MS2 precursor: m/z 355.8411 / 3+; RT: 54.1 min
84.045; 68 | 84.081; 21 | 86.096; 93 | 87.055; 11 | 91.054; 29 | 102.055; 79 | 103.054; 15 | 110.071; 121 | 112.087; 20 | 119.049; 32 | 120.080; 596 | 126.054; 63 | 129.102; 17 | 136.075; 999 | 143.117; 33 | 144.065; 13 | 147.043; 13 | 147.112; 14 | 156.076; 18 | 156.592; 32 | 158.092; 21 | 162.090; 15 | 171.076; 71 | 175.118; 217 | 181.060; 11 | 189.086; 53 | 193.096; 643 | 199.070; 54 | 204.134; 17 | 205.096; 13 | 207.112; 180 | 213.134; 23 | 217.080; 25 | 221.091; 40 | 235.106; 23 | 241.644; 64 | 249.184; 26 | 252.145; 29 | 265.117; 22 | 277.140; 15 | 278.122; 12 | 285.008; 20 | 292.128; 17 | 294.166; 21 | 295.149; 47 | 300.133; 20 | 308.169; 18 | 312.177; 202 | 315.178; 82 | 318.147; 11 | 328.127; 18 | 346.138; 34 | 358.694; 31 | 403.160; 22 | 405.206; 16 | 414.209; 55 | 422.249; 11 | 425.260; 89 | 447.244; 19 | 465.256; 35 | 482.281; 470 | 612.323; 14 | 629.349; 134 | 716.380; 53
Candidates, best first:
#1 GYESFGLHR (prob. 99%)
Elemental formula: C48H68N14O14 | Calculated mass: 1064.5039 Da | Error: -2.3 ppm | Share of listed intensity explained: 87% | Cleavages seen: 7 of 8 | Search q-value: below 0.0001 | Neutral mass: 1064.501 Da
Interpreted peaks:
84.045  immonium E-H2O
86.096  immonium L/I
102.055  immonium E
110.071  immonium H
112.087  immonium R-NH3
120.080  immonium F
136.075  immonium Y
156.592  y2++
158.092  y1-NH3
175.118  y1
189.086  int. ES-CO
193.096  a2
199.070  int. ES-H2O
205.096  int. FG
207.112  int. SF-CO
213.134  y3++
217.080  int. ES
221.091  b2
235.106  int. SF
241.644  y4++
292.128  int. SFG
294.166  y2-H2O
295.149  y2-NH3
308.169  int. GLH
312.177  y2
315.178  y5++
358.694  y6++
414.209  y7-H2O++
425.260  y3
465.256  y4-NH3
482.281  y4
612.323  y5-NH3
629.349  y5
716.380  y6

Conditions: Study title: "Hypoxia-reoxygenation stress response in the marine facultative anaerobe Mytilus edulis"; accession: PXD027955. Sample origin: Mytilus edulis. Experimental condition: material: digestive gland mitochondria; extract: phosphoprotein enrichment; treatment: hypoxia-reoxygenation (10 min anoxia, 15 min reoxygenation). Protease: trypsin. Spectrometer: Q Exactive.